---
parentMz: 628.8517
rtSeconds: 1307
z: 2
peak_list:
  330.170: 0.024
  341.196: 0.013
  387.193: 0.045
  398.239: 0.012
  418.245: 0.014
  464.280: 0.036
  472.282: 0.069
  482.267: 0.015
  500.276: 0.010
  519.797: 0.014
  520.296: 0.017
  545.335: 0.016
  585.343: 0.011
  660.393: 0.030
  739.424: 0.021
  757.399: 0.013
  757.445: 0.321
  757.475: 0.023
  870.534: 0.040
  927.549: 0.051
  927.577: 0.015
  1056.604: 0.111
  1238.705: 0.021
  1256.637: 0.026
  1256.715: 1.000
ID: SLEGLPNKGSVR
Estimated confidence: 90%
Chemical formula: C53H93N17O18
Precursor error: +0.3 ppm
Explained intensity: 93%
Cleavages seen: 7 of 11
Order taken from the database: N7-K8, G9-R12
Peak assignments: precursor at 1256.72 | y7 at 757.45 | y10 at 1056.60 | a5 at 472.28 | y9 at 927.55 | b4 at 387.19 | y8 at 870.53 | y9++ at 464.28 | y6 at 660.39 | b3 at 330.17 | y7-H2O at 739.42 | y10-NH3++ at 520.30 | b5-H2O at 482.27 | y4 at 418.25 | y10-H2O++ at 519.80 | y11++ at 585.34 | b5 at 500.28

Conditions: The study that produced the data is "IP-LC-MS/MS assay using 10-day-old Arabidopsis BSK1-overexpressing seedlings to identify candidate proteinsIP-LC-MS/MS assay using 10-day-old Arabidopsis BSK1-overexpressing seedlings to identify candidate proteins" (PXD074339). The biological material was derived from Arabidopsis thaliana. Sample details: material: seedlings; time: 10 days; extract: anti-GFP immunoprecipitation. The protease used was trypsin. MS2 spectra: CID, acquired on timsTOF Pro.